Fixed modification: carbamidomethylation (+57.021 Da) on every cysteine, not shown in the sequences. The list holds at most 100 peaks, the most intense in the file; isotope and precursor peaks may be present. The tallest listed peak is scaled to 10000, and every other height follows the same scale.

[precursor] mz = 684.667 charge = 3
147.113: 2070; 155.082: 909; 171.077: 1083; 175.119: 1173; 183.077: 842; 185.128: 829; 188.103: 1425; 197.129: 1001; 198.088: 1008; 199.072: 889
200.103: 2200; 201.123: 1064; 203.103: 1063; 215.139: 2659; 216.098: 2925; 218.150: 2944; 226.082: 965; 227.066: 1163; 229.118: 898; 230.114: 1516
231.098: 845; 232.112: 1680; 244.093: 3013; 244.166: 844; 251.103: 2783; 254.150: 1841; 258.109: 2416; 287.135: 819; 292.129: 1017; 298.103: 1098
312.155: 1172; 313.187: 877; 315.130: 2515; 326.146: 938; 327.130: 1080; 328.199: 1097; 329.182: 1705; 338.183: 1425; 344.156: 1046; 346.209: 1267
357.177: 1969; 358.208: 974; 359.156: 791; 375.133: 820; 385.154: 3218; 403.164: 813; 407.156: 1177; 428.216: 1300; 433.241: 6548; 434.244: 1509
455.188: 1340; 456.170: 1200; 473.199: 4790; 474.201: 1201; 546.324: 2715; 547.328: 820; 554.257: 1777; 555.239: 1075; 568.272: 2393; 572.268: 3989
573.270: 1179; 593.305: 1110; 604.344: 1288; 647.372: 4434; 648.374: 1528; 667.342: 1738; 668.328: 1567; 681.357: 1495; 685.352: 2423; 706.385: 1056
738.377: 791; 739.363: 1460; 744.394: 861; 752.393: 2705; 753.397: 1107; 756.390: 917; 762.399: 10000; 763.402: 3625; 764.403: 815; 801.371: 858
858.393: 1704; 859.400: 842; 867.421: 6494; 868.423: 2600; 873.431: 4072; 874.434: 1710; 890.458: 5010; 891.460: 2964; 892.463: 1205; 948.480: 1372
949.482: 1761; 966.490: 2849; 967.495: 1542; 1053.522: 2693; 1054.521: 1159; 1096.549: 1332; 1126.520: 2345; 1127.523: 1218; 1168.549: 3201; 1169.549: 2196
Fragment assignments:
| m/z | ion |
|---|---|
| 147.11 | y1 |
| 218.15 | y2 |
| 346.21 | y3 |
| 433.24 | y4 |
| 546.32 | y5 |
| 647.37 | y6 |
| 762.40 | y7 |
| 890.46 | y8 |
| 1053.52 | y9 |
| 1168.55 | y10 |
| 216.10 | b2 |
| 344.16 | b3 |
| 473.20 | b4 |
| 572.27 | b5 |
| 756.39 | b7 |
| 201.12 | y2-NH3 |
| 328.20 | y3-H2O |
| 329.18 | y3-NH3 |
| 744.39 | y7-H2O |
| 873.43 | y8-NH3 |
| 198.09 | b2-H2O |
| 199.07 | b2-NH3 |
| 326.15 | b3-H2O |
| 327.13 | b3-NH3 |
| 455.19 | b4-H2O |
| 456.17 | b4-NH3 |
| 554.26 | b5-H2O |
| 555.24 | b5-NH3 |
| 667.34 | b6-H2O |
| 668.33 | b6-NH3 |
| 738.38 | b7-H2O |
| 739.36 | b7-NH3 |
| 867.42 | b8-NH3 |
| 188.10 | a2 |
| 185.13 | int. LA |
| 197.13 | int. TL-H2O |
| 200.10 | int. AQ |
| 215.14 | int. TL |
| 229.12 | int. EV |
| 230.11 | int. TQ |
| 244.09 | int. QD |
| 258.11 | int. QE |
| 287.14 | int. SQA |
| 292.13 | int. YQ |
| 313.19 | int. LAQ |
| 315.13 | int. AQD |
| 357.18 | int. QEV |
| 359.16 | int. TQE |
| 407.16 | int. QDY |
| 428.22 | int. LAQD |
| 434.24 | y4 13C |
| 474.20 | b4 13C |
| 547.33 | y5 13C |
| 573.27 | b5 13C |
| 648.37 | y6 13C |
| 763.40 | y7 13C |
| 764.40 | y7 13C2 |
| 868.42 | b8-NH3 13C |
| 874.43 | y8-NH3 13C |
| 891.46 | y8 13C |
| 892.46 | y8 13C2 |
| 1054.52 | y9 13C |
| 1169.55 | y10 13C |
Peptide call: NTQEVLAQDYQDTLSQAK
Match probability: 99%
Lower-ranked matches: n/a
Modifications: none | Chemical formula: C86H138N24O34 | Monoisotopic mass: 2050.9807 Da | Intensity explained: 71% | Cleavages seen: 15 of 17 | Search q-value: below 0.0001 | Species: Dicentrarchus labrax | Observed mass: 2050.979 Da | Order taken from the database: N1-T2, L6-A7

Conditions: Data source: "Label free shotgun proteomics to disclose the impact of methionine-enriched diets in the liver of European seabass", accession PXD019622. This one is from Dicentrarchus labrax. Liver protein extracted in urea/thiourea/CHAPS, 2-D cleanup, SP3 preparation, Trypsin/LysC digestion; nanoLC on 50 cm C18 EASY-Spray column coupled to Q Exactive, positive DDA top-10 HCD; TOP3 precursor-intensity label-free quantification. The sample: material: liver; time: 85 days of feeding. Proteolysis was carried out with trypsin. Data were collected on Q Exactive.